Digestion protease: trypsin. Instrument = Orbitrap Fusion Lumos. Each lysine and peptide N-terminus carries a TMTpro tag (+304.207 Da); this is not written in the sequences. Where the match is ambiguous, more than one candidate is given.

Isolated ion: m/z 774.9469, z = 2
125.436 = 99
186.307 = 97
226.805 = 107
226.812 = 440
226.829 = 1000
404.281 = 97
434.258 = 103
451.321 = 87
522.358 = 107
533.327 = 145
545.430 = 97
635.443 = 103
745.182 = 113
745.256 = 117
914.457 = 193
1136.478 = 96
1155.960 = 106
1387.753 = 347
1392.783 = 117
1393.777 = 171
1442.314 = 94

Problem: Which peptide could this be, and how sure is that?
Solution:
1. VEHEDIAK	99%

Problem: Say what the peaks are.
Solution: [(451.321, "y1"), (522.358, "y2"), (635.443, "y3"), (404.281, "b1"), (533.327, "b2"), (914.457, "b5")]

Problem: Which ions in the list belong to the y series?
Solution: y1, y2 and y3.

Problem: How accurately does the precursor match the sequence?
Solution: With a calculated m/z of 774.9475, the error comes to -0.8 ppm.

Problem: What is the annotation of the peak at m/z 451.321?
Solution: Identity of m/z 451.321: y1 - the last residue (K), charge 1+.